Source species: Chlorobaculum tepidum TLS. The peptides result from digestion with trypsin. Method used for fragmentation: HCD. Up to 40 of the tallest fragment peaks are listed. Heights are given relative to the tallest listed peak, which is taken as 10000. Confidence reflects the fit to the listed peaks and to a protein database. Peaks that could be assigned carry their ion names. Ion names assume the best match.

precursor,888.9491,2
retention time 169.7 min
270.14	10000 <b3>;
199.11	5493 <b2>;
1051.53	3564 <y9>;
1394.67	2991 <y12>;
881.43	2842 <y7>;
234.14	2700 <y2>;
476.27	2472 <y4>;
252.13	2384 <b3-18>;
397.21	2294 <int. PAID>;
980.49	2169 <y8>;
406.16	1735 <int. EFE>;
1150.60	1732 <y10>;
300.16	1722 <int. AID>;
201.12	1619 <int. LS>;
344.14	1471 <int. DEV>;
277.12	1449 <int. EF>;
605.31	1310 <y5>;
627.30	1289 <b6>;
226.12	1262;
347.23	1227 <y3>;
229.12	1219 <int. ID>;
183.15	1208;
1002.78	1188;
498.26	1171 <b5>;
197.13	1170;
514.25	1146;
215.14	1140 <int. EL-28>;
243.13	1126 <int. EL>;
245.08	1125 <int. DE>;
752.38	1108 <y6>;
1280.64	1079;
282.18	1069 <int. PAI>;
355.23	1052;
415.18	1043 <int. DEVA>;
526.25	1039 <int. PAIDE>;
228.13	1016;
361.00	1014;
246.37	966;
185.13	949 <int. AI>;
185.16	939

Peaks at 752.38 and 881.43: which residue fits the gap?
They sit 129.05 apart, and that matches glutamate (E) (residue mass 129.04).

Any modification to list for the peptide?
The answer is no.

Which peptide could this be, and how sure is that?
- TPAIDEVAVEFEELSK (0.99)

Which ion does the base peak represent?
The annotation at m/z 270.14 is b3, which stands for the first 3 residues (TPA), charge 1+.

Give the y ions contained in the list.
y2, y3, y4, y5, y6, y7, y8, y9, y10 and y12.

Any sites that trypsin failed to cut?
It has none.